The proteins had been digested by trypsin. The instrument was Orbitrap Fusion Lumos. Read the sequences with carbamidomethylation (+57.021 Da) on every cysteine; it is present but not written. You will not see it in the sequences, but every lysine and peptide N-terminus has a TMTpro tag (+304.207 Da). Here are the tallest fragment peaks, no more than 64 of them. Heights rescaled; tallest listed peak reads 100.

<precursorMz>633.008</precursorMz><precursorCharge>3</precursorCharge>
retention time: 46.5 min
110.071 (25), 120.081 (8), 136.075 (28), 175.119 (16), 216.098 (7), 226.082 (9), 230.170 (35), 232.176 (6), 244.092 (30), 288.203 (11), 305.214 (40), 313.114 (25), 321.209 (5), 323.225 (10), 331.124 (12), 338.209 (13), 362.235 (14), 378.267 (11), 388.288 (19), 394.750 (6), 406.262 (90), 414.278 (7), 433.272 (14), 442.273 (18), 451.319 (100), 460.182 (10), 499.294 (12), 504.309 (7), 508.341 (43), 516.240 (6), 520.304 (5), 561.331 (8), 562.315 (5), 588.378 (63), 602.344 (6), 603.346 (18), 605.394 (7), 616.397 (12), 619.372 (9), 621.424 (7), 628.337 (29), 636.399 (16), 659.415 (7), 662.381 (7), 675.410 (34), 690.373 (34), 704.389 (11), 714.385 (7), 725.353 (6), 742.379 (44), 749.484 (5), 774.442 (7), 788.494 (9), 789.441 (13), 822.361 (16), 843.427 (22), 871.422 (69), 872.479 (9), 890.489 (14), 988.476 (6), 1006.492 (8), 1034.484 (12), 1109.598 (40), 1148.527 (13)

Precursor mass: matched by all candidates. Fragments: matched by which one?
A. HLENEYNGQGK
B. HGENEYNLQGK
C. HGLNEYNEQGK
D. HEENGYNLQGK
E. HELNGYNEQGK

Answer: B

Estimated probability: 0.99
Labelled peaks: 451.32 = y1, 508.34 = y2, 636.40 = y3, 749.48 = y4, 442.27 = b1, 499.29 = b2, 628.34 = b3, 742.38 = b4, 871.42 = b5, 1034.48 = b6, 1148.53 = b7, 619.37 = y3-NH3, 725.35 = b4-NH3, 414.28 = a1, 714.39 = a4, 843.43 = a5, 1006.49 = a6, 110.07 = immonium H, 136.08 = immonium Y, 305.21 = cleaved tag